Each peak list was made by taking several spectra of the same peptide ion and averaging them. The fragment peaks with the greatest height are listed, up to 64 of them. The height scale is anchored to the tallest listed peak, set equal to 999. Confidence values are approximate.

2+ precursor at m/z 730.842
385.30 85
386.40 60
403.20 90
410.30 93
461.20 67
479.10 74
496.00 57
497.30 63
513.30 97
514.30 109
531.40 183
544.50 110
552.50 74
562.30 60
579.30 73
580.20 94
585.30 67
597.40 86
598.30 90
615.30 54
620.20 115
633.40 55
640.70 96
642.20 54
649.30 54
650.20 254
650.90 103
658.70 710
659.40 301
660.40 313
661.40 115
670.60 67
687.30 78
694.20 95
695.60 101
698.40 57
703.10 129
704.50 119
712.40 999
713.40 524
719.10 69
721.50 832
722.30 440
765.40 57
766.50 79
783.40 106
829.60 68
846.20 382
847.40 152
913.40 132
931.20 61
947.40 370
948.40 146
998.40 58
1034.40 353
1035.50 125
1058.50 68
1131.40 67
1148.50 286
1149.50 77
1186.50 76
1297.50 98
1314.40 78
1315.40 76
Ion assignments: 403.20 -> y3; 531.40 -> y4; 660.40 -> y5; 846.20 -> y6; 947.40 -> y7; 1034.40 -> y8; 1148.50 -> y9; 658.70 -> y11++; 687.30 -> y12++; 615.30 -> b7; 1058.50 -> b10; 1186.50 -> b11; 1314.40 -> b12; 385.30 -> y3-H2O; 513.30 -> y4-H2O; 642.20 -> y5-H2O; 1131.40 -> y9-NH3; 410.30 -> b5-NH3; 497.30 -> b6-NH3; 598.30 -> b7-NH3; 783.40 -> b8-H2O; 913.40 -> b9-NH3; 1297.50 -> b12-NH3; 514.30 -> b6 or y4-NH3; 721.50 -> precursor-H2O++; 661.40 -> y5 M+1; 948.40 -> y7 M+1; 1035.50 -> y8 M+1; 1149.50 -> y9 M+1; 1315.40 -> b12 M+1
Candidate peptides:
1. SGPANSTWEQQQK	99%
Modifications: none; Chemical formula: C61H93N19O23; Calculated monoisotopic mass: 1459.6692 Da; Protein: mRNA 3'-end-processing protein rna14 (rna14, O14233); Residues whose order the peaks leave open: P3-A4

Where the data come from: The sample comes from Schizosaccharomyces pombe. How were the ions fragmented? By CID. Fragment m/z values are accurate only to about 0.5.